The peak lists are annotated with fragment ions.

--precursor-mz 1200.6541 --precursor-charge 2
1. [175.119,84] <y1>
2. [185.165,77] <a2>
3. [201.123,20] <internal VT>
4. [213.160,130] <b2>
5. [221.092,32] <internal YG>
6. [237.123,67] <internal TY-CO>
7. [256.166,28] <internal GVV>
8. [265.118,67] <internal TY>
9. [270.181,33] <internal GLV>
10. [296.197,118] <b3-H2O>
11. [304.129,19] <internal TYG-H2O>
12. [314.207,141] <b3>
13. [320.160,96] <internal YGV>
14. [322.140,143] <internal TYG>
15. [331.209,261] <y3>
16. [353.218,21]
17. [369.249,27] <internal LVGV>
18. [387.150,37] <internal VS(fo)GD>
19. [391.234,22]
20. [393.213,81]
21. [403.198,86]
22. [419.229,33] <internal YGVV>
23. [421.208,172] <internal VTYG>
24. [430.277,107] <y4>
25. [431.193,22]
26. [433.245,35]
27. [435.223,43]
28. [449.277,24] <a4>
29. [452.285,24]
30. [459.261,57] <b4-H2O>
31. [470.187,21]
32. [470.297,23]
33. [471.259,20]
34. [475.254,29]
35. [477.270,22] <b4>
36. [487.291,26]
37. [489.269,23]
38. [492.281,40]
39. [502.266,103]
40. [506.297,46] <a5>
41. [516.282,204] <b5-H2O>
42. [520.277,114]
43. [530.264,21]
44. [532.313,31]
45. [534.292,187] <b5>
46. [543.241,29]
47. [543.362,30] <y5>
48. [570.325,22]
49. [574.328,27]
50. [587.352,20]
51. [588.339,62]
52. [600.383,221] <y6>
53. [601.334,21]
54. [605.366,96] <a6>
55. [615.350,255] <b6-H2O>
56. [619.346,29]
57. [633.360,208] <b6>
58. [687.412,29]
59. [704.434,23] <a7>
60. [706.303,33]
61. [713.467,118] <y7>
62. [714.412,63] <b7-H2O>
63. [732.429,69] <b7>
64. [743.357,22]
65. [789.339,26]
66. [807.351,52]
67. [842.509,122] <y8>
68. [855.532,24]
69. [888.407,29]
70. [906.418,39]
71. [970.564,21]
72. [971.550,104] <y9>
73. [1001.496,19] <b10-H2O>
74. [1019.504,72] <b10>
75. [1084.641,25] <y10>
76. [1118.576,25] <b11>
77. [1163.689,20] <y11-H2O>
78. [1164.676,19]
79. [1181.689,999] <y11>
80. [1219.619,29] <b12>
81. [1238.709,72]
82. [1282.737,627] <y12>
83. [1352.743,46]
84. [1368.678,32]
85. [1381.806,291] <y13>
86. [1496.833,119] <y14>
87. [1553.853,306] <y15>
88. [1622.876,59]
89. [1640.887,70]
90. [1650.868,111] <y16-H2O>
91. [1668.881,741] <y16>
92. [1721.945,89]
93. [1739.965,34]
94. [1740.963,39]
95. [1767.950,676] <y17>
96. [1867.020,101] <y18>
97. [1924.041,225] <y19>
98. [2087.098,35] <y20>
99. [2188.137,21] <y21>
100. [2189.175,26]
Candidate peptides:
- LVTYGVVS(fo)GDVTPIEEIGLVGVR (0.90)
PTMs: formylation on S8; Calculated mass: 2399.2948 Da; Error: -0.5 ppm; Explained intensity: 82%; Bonds covered: 20 of 22; Species: Synechocystis sp.

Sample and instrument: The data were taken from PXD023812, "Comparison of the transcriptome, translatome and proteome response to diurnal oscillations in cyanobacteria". Species: Synechocystis sp. PCC 6803 substr. GT-I. Experimental condition: strain: PCC 6803 substrain GT-I; material: cells; medium: BG-11; setting: turbidostat photobioreactor, artificial day-night light regime, 7% CO2. Peptides were produced with trypsin as the protease. Mass spectrometer Q Exactive HF, fragmentation HCD.